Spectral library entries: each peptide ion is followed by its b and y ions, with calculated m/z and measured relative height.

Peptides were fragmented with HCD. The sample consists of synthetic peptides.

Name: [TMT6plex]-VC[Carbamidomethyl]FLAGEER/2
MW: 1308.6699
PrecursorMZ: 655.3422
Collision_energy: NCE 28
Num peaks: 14
175.12 41 y1
304.16 100 y2
329.24 31 b1
489.27 7 b2
490.23 5 y4
561.26 6 y5
636.34 10 b3
674.35 5 y6
749.42 19 b4
820.46 20 b5
877.48 10 b6
981.45 25 y8
1006.52 53 b7
1135.57 18 b8

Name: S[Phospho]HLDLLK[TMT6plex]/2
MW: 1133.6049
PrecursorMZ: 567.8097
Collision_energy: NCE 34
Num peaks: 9
305.06 36 b2
376.28 100 y1
418.15 8 b3
484.31 8 y6^2
489.36 74 y2
533.18 6 b4
602.44 58 y3
717.47 95 y4
830.55 39 y5

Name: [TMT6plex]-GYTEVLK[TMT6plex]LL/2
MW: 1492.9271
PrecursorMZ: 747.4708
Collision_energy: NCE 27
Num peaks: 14
287.19 5 b1
450.26 12 b2
551.30 6 b3
602.44 10 y3
625.38 66 b7^2
680.35 12 b4
681.92 100 b8^2
715.53 9 y4
779.41 11 b5
814.60 11 y5
892.50 8 b6
943.64 3 y6
1044.69 7 y7
1207.75 3 y8

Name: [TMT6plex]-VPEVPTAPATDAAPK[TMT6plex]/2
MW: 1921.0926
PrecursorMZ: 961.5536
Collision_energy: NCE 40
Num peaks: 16
329.24 63 b1
376.28 22 y1
426.29 3 b2
473.33 100 y2
544.37 14 y3
555.33 42 b3
615.40 18 y4
654.40 14 b4
730.43 3 y5
831.48 4 y6
852.50 3 b6
902.51 2 y7
923.54 4 b7
999.57 12 y8
1070.60 3 y9
1268.70 4 y11

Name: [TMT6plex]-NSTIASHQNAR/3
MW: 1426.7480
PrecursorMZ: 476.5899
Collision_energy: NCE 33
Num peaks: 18
175.12 16 y1
246.16 6 y2
313.16 66 y5^2
356.68 35 y6^2
360.20 30 y3
392.20 16 y7^2
431.25 54 b2
488.26 100 y4
532.29 67 b3
534.79 11 b8^2
591.81 9 b9^2
625.32 55 y5
645.38 31 b4
712.35 58 y6
716.41 32 b5
783.39 74 y7
803.45 41 b6
896.47 7 y8